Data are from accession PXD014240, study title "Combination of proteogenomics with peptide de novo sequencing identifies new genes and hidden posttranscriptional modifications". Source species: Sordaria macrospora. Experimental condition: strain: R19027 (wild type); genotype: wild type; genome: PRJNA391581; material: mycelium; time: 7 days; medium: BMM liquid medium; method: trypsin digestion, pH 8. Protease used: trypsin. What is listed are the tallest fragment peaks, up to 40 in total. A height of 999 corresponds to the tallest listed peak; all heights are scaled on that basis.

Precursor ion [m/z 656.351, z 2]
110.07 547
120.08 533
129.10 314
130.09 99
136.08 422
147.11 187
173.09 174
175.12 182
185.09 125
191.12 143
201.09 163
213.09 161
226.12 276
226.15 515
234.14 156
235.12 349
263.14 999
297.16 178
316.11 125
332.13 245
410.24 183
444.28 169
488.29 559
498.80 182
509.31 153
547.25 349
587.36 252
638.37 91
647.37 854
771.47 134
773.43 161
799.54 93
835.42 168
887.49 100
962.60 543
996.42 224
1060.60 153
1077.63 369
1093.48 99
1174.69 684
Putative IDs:
#1 AEDPQALVPKPF	0.99
Molecular formula: C61H94N14O18
Share of listed intensity explained: 32%
Bond coverage: 6 of 11
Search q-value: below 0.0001
Source protein: TNT domain-containing protein (SMACR_01206, A0A8S8ZUK3)
Taxon: Sordaria macrospora
Neutral mass: 1310.687 Da
Order not fixed by the main ion series: A1-E2, P4-Q5, A6-L7, P9-K10, P11-F12
Marked peaks: {"263.14": "y2", "488.29": "y4", "120.08": "Imm-F", "587.36": "y5", "410.24": "int. PQAL", "498.80": "y9 2+", "297.16": "int. PQA", "173.09": "a2", "201.09": "b2", "509.31": "int. PQALV", "771.47": "y7", "316.11": "b3"}